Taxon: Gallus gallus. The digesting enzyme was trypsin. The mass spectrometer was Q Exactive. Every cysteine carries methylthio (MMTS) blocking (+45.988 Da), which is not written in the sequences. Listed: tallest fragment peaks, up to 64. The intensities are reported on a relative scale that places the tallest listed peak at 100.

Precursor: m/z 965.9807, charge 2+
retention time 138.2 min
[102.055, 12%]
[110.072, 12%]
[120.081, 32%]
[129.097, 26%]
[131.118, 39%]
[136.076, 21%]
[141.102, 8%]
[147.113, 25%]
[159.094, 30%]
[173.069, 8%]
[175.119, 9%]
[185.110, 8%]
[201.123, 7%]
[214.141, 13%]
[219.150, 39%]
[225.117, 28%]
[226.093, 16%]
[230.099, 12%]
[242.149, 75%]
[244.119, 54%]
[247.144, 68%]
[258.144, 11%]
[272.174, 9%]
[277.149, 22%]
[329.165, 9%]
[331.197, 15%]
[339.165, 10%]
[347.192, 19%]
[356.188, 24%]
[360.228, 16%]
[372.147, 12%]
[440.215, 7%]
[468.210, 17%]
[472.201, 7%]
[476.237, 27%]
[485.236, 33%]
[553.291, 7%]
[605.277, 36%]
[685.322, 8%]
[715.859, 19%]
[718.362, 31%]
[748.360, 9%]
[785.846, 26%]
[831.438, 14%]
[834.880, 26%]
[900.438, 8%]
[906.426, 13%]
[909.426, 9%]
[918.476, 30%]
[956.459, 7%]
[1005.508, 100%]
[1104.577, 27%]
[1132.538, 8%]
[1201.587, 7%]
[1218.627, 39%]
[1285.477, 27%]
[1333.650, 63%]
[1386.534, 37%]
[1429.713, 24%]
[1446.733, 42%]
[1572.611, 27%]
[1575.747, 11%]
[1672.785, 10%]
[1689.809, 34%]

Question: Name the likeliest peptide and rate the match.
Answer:
1. LQNELDNVSSLLEEAEK (very high, 99%)

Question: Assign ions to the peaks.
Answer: {"imm(E)": 102.055, "y1": 147.113, "internal SL": 201.123, "b2": 242.149, "y2-H2O": 258.144, "b3-NH3": 339.165, "y3": 347.192, "b3": 356.188, "b4-NH3": 468.210, "internal NELD": 472.201, "y4": 476.237, "b4": 485.236, "y5": 605.277, "y6": 718.362, "y7": 831.438, "y16-H2O++": 900.438, "y16++": 909.426, "y8": 918.476, "y9": 1005.508, "y10": 1104.577, "y11-NH3": 1201.587, "y11": 1218.627, "y12": 1333.650, "y13-NH3": 1429.713, "y13": 1446.733, "y14": 1575.747, "y15-NH3": 1672.785, "y15": 1689.809}
Likely also present: VFIWTCDDASGSSWSPK, charge 2, m/z 966.42; its peaks: b2 247.144, y3 331.197, b3 360.228, y7 748.360, y9 906.426, y12 1285.477, y13 1386.534, y14 1572.611